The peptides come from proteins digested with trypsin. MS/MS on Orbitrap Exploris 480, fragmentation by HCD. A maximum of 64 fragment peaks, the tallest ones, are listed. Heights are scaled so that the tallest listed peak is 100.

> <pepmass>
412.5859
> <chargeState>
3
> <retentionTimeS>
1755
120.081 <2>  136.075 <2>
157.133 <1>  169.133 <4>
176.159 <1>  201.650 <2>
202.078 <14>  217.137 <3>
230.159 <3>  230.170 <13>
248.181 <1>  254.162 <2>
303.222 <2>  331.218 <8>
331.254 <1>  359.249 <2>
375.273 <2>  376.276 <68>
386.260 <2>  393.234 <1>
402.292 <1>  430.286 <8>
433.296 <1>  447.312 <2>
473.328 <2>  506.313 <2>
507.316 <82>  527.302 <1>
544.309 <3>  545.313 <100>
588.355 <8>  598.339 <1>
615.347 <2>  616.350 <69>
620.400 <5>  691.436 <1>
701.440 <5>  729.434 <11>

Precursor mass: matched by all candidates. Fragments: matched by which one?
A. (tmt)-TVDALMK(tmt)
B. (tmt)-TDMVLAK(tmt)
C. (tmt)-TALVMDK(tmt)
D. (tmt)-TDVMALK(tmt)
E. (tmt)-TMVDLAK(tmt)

Choice A, (tmt)-TVDALMK(tmt). b and y ions matched to peaks: 10 for A, 3 for B, 2 for C, 4 for D and 3 for E.

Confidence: high, 99%
Peak assignments: b3 (545.313) | y2 (507.316) | b4 (616.350) | y1 (376.276) | intact tag (230.170) | b5 (729.434) | b2 (430.286) | a4 (588.355) | b1 (331.218) | y3 (620.400) | a5 (701.440) | a1 (303.222) | y1-NH3 (359.249) | y2++ (254.162) | a2 (402.292) | b4-H2O (598.339) | y4 (691.436) | b3-H2O (527.302)